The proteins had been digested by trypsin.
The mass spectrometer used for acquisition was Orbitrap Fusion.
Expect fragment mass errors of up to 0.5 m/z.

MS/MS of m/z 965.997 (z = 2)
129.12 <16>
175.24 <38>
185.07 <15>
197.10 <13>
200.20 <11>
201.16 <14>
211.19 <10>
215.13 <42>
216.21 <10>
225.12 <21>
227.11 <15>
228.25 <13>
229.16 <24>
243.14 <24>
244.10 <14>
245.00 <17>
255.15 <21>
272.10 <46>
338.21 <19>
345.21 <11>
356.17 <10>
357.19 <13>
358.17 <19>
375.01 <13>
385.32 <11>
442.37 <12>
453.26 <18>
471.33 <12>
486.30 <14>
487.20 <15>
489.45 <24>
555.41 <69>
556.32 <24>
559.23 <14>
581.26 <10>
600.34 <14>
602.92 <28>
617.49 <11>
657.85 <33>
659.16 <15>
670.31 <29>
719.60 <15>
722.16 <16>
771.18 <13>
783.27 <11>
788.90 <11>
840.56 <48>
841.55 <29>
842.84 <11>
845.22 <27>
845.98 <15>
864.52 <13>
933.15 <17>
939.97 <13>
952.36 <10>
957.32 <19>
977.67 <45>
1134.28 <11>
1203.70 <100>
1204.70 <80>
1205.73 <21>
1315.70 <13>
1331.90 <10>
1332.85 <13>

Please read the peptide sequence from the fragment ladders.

Precursor at m/z 965.997 and 2+, hence neutral mass 1929.979 Da.

y ions, from the C-terminus, starting at water plus a proton (19.018):
y1 175.24: +156.22 = R
y2 272.10: +96.86 = P
y3 385.32: +113.22 = L/I
y4 442.37: +57.05 = G
y5 555.41: +113.04 = L/I
y6 670.31: +114.90 = D
y7 783.27: +112.96 = L/I
y8 840.56: +57.29 = G
y9 977.67: +137.11 = H
y11 1203.70: +226.03 = a gap that may be E + P, or L/I + L/I (this step gives no order)
y12 1331.90: +128.20 = K/Q
Going from the last y ion to the whole peptide (MH+): 599.09 = a gap that this step does not resolve

In the b series, reading runs from the N-terminus and begins at a proton (1.007):
b2 243.14: +242.13 = a gap that may be E + L/I, or K/Q + N (this step gives no order)
b3 356.17: +113.03 = L/I
b4 471.33: +115.16 = D
b5 600.34: +129.01 = E

Putting the steps together: [242.13]LDE(K/Q)[226.03]HGLDLGLPR. This is not a full sequence. Mass does not tell L from I, so L stands for either.

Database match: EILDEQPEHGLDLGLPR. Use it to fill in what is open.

242.13: EI, 242.127 by calculation
226.03: PE, 226.095 by calculation
The peptide's calculated mass is 1929.980 Da.

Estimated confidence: very high, 99%
Assignments:
1203.70 → y11
1204.70 → y11 isotope
555.41 → y5
840.56 → y8
272.10 → y2
977.67 → y9
215.13 → a2
175.24 → y1
841.55 → y8 isotope
670.31 → y6
845.22 → y15^2
556.32 → y5 isotope
243.14 → b2
489.45 → y9^2
225.12 → b2-18
255.15 → y2-17
338.21 → b3-18
957.32 → prec-18^2
453.26 → b4-18
600.34 → b5
471.33 → b4
442.37 → y4
783.27 → y7
385.32 → y3
356.17 → b3
1331.90 → y12